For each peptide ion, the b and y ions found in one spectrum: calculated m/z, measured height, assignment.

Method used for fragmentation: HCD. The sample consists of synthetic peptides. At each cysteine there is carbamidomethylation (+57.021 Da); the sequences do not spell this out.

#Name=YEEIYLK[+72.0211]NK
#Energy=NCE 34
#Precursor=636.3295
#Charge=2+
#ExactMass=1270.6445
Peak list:
peak 1108.589 / 12.6 <y8>
peak 979.546 / 59.5 <y7>
peak 850.503 / 35.9 <y6>
peak 737.419 / 84.7 <y5>
peak 574.356 / 49.0 <y4>
peak 535.240 / 6.7 <b4>
peak 461.272 / 73.9 <y3>
peak 422.156 / 60.5 <b3>
peak 293.113 / 100.0 <b2>
peak 261.156 / 39.7 <y2>
peak 147.113 / 34.9 <y1>
END

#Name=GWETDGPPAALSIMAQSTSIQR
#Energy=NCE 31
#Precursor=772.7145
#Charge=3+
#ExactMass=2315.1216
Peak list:
peak 1727.911 / 2.6 <y17>
peak 1573.837 / 0.7 <y15>
peak 1476.784 / 5.2 <y14>
peak 1295.627 / 3.9 <b13>
peak 1221.626 / 29.4 <y11>
peak 1182.543 / 2.2 <b12>
peak 1134.594 / 19.6 <y10>
peak 1037.018 / 58.3 <y20²⁺>
peak 1021.510 / 24.1 <y9>
peak 982.427 / 5.1 <b10>
peak 972.496 / 6.2 <y19²⁺>
peak 911.389 / 8.8 <b9>
peak 890.469 / 90.6 <y8>
peak 835.948 / 2.4 <y16²⁺>
peak 819.432 / 43.8 <y7>
peak 743.299 / 9.5 <b7>
peak 691.373 / 68.1 <y6>
peak 646.247 / 3.0 <b6>
peak 604.341 / 26.0 <y5>
peak 511.258 / 13.2 <y9²⁺>
peak 503.294 / 26.7 <y4>
peak 416.262 / 10.1 <y3>
peak 373.151 / 22.7 <b3>
peak 303.178 / 8.9 <y2>
peak 244.108 / 100.0 <b2>
peak 175.119 / 52.2 <y1>
END

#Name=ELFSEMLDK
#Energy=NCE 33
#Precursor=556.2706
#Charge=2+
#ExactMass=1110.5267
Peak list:
peak 982.491 / 3.3 <y8>
peak 869.407 / 68.8 <y7>
peak 722.339 / 100.0 <y6>
peak 635.307 / 27.1 <y5>
peak 506.264 / 34.7 <y4>
peak 435.207 / 3.1 <y7²⁺>
peak 375.224 / 24.4 <y3>
peak 361.673 / 1.2 <y6²⁺>
peak 262.140 / 38.5 <y2>
peak 243.134 / 19.5 <b2>
peak 147.113 / 19.8 <y1>
END

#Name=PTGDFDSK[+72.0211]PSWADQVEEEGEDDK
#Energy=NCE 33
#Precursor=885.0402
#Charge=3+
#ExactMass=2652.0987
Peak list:
peak 1733.714 / 4.7 <y15>
peak 1363.550 / 100.0 <y12>
peak 1292.512 / 48.7 <y11>
peak 1177.485 / 20.8 <y10>
peak 1049.427 / 36.2 <y9>
peak 981.424 / 11.8 <b17²⁺>
peak 950.359 / 66.5 <y8>
peak 821.316 / 43.7 <y7>
peak 720.284 / 12.2 <b7>
peak 692.273 / 33.4 <y6>
peak 633.251 / 42.2 <b6>
peak 563.231 / 56.5 <y5>
peak 518.225 / 16.4 <b5>
peak 506.209 / 12.2 <y4>
peak 377.167 / 23.2 <y3>
peak 371.156 / 56.6 <b4>
peak 262.140 / 41.4 <y2>
peak 256.129 / 6.8 <b3>
peak 199.108 / 33.1 <b2>
peak 147.113 / 17.9 <y1>
END

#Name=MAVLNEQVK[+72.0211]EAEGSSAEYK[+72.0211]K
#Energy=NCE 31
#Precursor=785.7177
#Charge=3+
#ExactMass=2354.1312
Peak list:
peak 1471.710 / 4.4 <b13>
peak 1470.696 / 8.8 <y12>
peak 1270.580 / 25.8 <y11>
peak 1214.609 / 2.1 <b10>
peak 1141.537 / 32.7 <y10>
peak 1112.553 / 5.9 <y19²⁺>
peak 1070.500 / 30.2 <y9>
peak 941.457 / 100.0 <y8>
peak 923.430 / 3.4 <b17²⁺>
peak 885.450 / 53.5 <b8>
peak 884.436 / 31.2 <y7>
peak 849.415 / 8.8 <y14²⁺>
peak 823.391 / 0.5 <b15²⁺>
peak 797.404 / 37.0 <y6>
peak 710.372 / 42.6 <y5>
peak 707.848 / 7.4 <b12²⁺>
peak 658.323 / 14.1 <b6>
peak 643.326 / 9.8 <b11²⁺>
peak 639.335 / 30.9 <y4>
peak 635.794 / 5.9 <y11²⁺>
peak 607.808 / 1.9 <b10²⁺>
peak 571.272 / 7.3 <y10²⁺>
peak 543.287 / 27.1 <b9²⁺>
peak 535.754 / 9.4 <y9²⁺>
peak 529.280 / 6.4 <b5>
peak 510.292 / 42.7 <y3>
peak 347.229 / 50.4 <y2>
peak 302.153 / 52.6 <b3>
peak 203.085 / 74.7 <b2>
peak 147.113 / 74.8 <y1>
END

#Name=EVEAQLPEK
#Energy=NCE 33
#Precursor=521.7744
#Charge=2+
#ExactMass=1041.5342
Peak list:
peak 913.499 / 1.4 <y8>
peak 814.430 / 43.0 <y7>
peak 685.388 / 32.2 <y6>
peak 614.351 / 10.1 <y5>
peak 557.257 / 0.8 <b5>
peak 486.292 / 27.6 <y4>
peak 457.253 / 0.4 <y8²⁺>
peak 373.208 / 100.0 <y3>
peak 358.161 / 1.2 <b3>
peak 276.155 / 6.4 <y2>
peak 229.118 / 9.4 <b2>
peak 147.113 / 10.6 <y1>
END

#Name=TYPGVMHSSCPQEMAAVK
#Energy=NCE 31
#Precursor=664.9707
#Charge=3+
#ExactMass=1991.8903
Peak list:
peak 1475.644 / 2.0 <y13>
peak 1344.604 / 14.7 <y12>
peak 1207.545 / 28.6 <y11>
peak 1120.513 / 9.0 <y10>
peak 1120.455 / 0.3 <b10>
peak 1033.480 / 6.7 <y9>
peak 946.429 / 0.2 <y17²⁺>
peak 873.450 / 54.3 <y8>
peak 864.897 / 100.0 <y16²⁺>
peak 816.371 / 27.0 <y15²⁺>
peak 787.860 / 1.0 <y14²⁺>
peak 776.397 / 10.6 <y7>
peak 738.326 / 7.1 <y13²⁺>
peak 672.805 / 27.1 <y12²⁺>
peak 648.339 / 58.5 <y6>
peak 604.276 / 0.6 <y11²⁺>
peak 560.760 / 1.9 <y10²⁺>
peak 519.296 / 18.0 <y5>
peak 517.244 / 7.6 <y9²⁺>
peak 437.229 / 35.7 <y8²⁺>
peak 388.702 / 1.5 <y7²⁺>
peak 388.255 / 18.2 <y4>
peak 362.171 / 3.4 <b3>
peak 317.218 / 20.7 <y3>
peak 265.118 / 59.2 <b2>
peak 246.181 / 27.0 <y2>
peak 194.631 / 0.6 <y4²⁺>
peak 147.113 / 46.4 <y1>
END

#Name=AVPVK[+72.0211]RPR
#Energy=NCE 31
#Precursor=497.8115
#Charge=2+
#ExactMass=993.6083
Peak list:
peak 824.510 / 20.9 <y6>
peak 820.504 / 0.4 <b7>
peak 727.457 / 2.7 <y5>
peak 723.451 / 1.4 <b6>
peak 628.389 / 1.7 <y4>
peak 567.350 / 0.2 <b5>
peak 462.293 / 4.4 <y7²⁺>
peak 428.273 / 0.9 <y3>
peak 412.759 / 100.0 <y6²⁺>
peak 367.234 / 1.1 <b4>
peak 314.698 / 0.9 <y4²⁺>
peak 272.172 / 6.2 <y2>
peak 268.166 / 1.2 <b3>
peak 175.119 / 8.5 <y1>
peak 171.113 / 11.2 <b2>
END